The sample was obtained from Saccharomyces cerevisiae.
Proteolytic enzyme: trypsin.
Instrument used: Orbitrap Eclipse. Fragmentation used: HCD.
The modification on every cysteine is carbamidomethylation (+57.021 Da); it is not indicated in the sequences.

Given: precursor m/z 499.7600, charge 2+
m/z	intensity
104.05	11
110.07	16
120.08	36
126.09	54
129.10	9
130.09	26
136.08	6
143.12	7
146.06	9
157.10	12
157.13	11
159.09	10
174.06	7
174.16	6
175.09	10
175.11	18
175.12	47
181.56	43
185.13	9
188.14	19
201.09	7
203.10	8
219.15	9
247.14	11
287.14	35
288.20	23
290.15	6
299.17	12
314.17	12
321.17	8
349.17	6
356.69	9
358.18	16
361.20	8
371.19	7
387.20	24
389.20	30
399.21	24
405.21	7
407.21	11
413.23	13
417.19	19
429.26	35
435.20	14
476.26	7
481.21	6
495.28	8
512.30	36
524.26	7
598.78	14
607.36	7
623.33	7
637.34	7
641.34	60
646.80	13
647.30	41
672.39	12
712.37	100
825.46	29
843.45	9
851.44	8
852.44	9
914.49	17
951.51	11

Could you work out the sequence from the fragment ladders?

Neutral precursor mass: 997.505 Da, from m/z 499.7600 at charge 2+.

From a start of water plus a proton (19.018), the y ions read from the C-terminal end:
y1 175.12: +156.10 = R
y3 399.21: +224.09 = a gap, perhaps H + S
y4 512.30: +113.09 = L/I
y5 641.34: +129.04 = E
y6 712.37: +71.03 = A
y7 825.46: +113.09 = L/I
From the last y ion to the intact peptide (MH+): 173.05 = M with the terminal +42.01

Beginning at a proton (1.007), read the b ions from the N-terminus:
b1 174.06: +173.05 = M with the terminal +42.01
b2 287.14: +113.08 = L/I
b3 358.18: +71.04 = A

Together the steps give (ac)-MLAEL[gap 224.09]R, with each open stretch written as its mass. L = Leu or Ile.

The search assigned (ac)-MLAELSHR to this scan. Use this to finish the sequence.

The gap of 224.09 is SH, calculated 224.091.
Whole peptide: calculated 997.502 Da, measured 997.505.

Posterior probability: 0.99
Ions assigned: y1 175.12, y3 399.21, y4 512.30, y5 641.34, y5++ 321.17, y6 712.37, y6++ 356.69, y7 825.46, y7++ 413.23, b1 174.06, b2 287.14, b3 358.18, y5-H2O 623.33, a1 146.06, internal LAE 314.17, immonium M 104.05, immonium H 110.07